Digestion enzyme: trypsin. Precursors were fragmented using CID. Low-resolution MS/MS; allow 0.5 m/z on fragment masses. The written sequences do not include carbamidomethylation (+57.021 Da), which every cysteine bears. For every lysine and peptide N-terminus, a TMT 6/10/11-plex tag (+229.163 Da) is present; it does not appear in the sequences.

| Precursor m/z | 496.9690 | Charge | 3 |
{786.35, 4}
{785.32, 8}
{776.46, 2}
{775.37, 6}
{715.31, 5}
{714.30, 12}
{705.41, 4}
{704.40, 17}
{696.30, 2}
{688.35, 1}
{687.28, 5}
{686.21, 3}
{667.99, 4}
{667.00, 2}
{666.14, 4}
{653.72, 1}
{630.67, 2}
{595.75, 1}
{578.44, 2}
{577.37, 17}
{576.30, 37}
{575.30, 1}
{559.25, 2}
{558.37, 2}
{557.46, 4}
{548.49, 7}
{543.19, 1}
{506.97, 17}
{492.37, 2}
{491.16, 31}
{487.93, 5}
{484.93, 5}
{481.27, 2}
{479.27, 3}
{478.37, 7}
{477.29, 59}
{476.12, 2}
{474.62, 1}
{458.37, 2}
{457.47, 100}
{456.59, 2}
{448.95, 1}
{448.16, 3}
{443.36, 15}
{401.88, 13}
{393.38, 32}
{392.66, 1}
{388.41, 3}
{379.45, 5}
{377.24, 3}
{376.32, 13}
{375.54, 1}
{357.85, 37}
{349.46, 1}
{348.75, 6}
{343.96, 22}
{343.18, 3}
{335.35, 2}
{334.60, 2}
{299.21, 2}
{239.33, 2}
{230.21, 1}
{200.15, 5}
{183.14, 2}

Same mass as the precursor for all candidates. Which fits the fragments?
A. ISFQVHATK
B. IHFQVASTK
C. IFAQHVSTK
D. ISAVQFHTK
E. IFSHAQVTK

IFSHAQVTK, labeled E. Matched b and y ions per candidate: 11 for A, 6 for B, 6 for C, 6 for D and 16 for E.

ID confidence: confident
Peak annotations: 376.32 y(1); 477.29 y(2); 576.30 y(3); 704.40 y(4); 775.37 y(5); 388.41 y(5)++; 343.18 b(1); 714.30 b(4); 357.85 b(4)++; 785.32 b(5); 393.38 b(5)++; 457.47 b(6)++; 506.97 b(7)++; 557.46 b(8)++; 696.30 b(4)-H2O; 491.16 precursor-H2O+++; 377.24 y(1) 13C; 478.37 y(2) 13C; 705.41 y(4) 13C; 715.31 b(4) 13C; 776.46 y(5) 13C; 786.35 b(5) 13C